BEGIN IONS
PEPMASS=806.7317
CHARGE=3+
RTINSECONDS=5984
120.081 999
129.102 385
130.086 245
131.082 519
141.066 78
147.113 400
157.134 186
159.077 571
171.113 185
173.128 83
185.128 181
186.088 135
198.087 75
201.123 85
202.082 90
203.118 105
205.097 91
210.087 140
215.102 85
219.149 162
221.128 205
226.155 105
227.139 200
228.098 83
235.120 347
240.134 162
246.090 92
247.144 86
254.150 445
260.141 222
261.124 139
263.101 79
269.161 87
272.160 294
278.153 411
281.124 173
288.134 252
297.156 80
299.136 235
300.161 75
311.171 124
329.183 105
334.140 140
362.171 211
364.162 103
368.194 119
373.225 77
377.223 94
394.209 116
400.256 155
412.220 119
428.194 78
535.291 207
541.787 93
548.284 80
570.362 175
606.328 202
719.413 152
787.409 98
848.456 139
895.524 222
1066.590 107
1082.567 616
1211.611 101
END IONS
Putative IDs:
- SAIGTFGGSLANMEPHELAGTVMK (prob. 0.99)
Theoretical neutral mass: 2417.1719 Da; Precursor error: +0.6 ppm; Intensity explained: 68%; Bond coverage: 12 of 23; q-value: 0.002; Residues the ladder does not order: S1-A2, T5-M13, P15-H16, G20-T21
Peaks accounted for:
147.113: y1
278.153: y2
377.223: y3
535.291: y5
606.328: y6
719.413: y7
848.456: y8
1082.567: y10
541.787: y10++
1211.611: y11
159.077: b2
272.160: b3
329.183: b4
129.102: y1-H2O
130.086: y1-NH3
260.141: y2-H2O
261.124: y2-NH3
141.066: b2-H2O
254.150: b3-H2O
311.171: b4-H2O
412.220: b5-H2O
131.082: a2
157.134: internal-AI-CO
171.113: internal-IG
173.128: internal-SL-CO
185.128: internal-AI
186.088: internal-AN
201.123: internal-SL
202.082: internal-GGS
205.097: internal-FG
235.120: internal-PH
246.090: internal-NM
364.162: internal-EPH
548.284: internal-PHELA
120.081: imm(F)

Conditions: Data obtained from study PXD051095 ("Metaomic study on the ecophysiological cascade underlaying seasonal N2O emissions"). Long-term metaproteomics, resolved with metagenomes, was combined with ex situ kinetic tests to study the ecophysiology of a nitrous oxide (N2O)-emitting wastewater treatment plant community across seasons. The aim was to find the environmental and operational triggers of nitrification imbalance that lead to N2O emissions. Runs are activated sludge biomass samples collected over time. Conditions of this sample: organism: wastewater treatment plant microbial community; extract: total protein, tryptic peptides. Proteins were proteolysed with trypsin. These are HCD spectra acquired on Q Exactive Plus.